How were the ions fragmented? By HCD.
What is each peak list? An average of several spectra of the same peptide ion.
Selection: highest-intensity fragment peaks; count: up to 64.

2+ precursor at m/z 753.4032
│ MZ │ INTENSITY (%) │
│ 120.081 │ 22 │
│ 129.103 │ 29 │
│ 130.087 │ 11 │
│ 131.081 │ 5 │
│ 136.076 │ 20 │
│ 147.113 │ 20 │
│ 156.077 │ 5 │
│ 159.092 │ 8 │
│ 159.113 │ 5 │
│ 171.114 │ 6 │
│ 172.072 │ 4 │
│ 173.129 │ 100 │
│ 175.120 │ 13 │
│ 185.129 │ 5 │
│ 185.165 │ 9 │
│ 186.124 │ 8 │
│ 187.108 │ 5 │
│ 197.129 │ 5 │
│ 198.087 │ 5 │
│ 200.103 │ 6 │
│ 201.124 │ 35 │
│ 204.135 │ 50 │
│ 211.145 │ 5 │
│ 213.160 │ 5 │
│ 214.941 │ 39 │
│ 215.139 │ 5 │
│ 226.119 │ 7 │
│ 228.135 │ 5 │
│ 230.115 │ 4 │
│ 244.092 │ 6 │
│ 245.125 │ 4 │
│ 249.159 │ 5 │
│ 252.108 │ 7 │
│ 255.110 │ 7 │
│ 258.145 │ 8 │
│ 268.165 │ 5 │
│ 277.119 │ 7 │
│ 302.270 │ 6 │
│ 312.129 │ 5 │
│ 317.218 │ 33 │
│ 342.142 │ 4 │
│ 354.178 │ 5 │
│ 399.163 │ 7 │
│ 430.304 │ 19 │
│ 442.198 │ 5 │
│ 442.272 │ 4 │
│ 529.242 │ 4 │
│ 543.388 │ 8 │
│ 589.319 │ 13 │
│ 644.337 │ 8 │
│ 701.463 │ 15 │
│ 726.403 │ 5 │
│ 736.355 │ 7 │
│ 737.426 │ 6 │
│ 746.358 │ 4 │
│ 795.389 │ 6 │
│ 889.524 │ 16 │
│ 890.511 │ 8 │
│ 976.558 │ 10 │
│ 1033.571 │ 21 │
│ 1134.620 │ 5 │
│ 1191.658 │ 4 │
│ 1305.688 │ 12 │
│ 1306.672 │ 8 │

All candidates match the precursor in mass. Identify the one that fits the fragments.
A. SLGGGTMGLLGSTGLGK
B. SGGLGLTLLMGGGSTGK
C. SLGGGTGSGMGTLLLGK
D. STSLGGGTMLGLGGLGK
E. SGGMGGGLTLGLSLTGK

Pick C, SLGGGTGSGMGTLLLGK. Tally of matched b and y ions: 9 for A, 4 for B, 13 for C, 3 for D and 3 for E.

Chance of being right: 0.99
Identified fragments:
y1-H2O	129.10
y1-NH3	130.09
y1	147.11
internal LG	171.11
internal GGG	172.07
a2	173.13
y2-H2O	186.12
y2-NH3	187.11
internal TL-H2O	197.13
b2	201.12
y2	204.14
internal TL	215.14
internal LGG	228.14
b3	258.15
y3	317.22
b5-H2O	354.18
y4	430.30
y5	543.39
y15-H2O++	644.34
y7	701.46
y9	889.52
y10	976.56
y11	1033.57
y12	1134.62
y15	1305.69
y15 isotope	1306.67